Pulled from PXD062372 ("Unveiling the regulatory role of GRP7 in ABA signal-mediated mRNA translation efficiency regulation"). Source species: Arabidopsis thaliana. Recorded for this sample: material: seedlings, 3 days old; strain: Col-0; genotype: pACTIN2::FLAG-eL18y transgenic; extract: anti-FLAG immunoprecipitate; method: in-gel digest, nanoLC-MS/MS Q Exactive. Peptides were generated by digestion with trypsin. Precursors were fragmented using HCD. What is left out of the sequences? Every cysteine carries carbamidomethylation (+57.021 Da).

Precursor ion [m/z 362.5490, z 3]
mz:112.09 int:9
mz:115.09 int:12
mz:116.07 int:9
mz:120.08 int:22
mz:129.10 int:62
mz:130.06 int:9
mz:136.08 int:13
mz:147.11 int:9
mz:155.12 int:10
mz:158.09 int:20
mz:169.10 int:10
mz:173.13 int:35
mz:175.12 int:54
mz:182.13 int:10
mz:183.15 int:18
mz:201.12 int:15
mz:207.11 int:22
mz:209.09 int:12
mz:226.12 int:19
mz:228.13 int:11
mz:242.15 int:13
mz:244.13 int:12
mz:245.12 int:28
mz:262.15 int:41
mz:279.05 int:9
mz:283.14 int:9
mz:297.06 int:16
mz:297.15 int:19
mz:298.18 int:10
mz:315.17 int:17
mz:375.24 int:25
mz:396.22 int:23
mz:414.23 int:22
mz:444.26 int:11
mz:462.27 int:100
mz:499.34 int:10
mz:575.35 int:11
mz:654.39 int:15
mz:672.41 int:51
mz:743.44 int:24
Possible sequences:
1. VN[Deamidated]KAPLSLSR | 0.95
PTMs: deamidation on N2
Molecular formula: C47H84N14O15
Monoisotopic mass: 1084.6241 Da
Precursor error: +1.0 ppm
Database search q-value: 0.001
Observed mass: 1084.625 Da
Peak assignments:
- imm. R-NH3, 112.09
- y1-NH3, 158.09
- internal AP, 169.10
- internal LS-CO, 173.13
- y1, 175.12
- internal LS, 201.12
- internal N[Deamidated]K, 244.13
- y2-NH3, 245.12
- y2, 262.15
- internal PLS, 298.18
- internal N[Deamidated]KA, 315.17
- y3, 375.24
- b4-H2O, 396.22
- b4, 414.23
- y4-H2O, 444.26
- y4, 462.27
- y5, 575.35
- y6-H2O, 654.39
- y6, 672.41
- y7, 743.44